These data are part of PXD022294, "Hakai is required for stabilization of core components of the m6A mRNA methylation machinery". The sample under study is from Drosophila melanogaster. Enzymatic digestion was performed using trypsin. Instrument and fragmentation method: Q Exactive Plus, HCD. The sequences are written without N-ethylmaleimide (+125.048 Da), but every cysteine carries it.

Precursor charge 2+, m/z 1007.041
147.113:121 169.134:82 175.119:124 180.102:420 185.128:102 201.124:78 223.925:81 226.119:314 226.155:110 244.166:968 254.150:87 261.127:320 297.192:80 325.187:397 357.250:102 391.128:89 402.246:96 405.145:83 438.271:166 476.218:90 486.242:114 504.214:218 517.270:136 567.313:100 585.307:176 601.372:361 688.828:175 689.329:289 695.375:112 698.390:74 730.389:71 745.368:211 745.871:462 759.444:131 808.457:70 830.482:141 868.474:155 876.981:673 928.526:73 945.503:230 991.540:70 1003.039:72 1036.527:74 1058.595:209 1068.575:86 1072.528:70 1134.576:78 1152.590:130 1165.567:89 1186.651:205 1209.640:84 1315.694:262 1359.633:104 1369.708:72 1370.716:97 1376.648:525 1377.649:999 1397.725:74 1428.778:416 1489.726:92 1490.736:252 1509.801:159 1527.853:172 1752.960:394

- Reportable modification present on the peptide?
  Modified: yes (oxidation on M2 and deamidation on Q7).

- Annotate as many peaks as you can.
    147.113 y1 +K
  244.166 y2 +P
  357.250 y3 +I
  601.372 y5 +PF
  759.444 y7 +GT
  830.482 y8 +A
  945.503 y9 +D
  1058.595 y10 +L
  1186.651 y11 +Q
  1315.694 y12 +Q[+0.9840]
  1428.778 y13 +L
  1527.853 y14 +V
  1752.960 y16 +PQ
  876.981 y16^2
  261.127 b2 +LM[+15.9949]
  486.242 b4 +PQ
  585.307 b5 +V
  698.390 b6 +L
  1068.575 b9 +Q[+0.9840]QL
  226.155 y2-H2O
  868.474 y16-NH3^2
  226.119 internal-PQ
  325.187 internal-PQV
  438.271 internal-PQVL
  567.313 internal-PQVLQ[+0.9840]
  695.375 internal-PQVLQ[+0.9840]Q

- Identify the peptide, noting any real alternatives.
    LM[+15.9949]PQVLQ[+0.9840]QLDAGTPFIPK	very high, 98%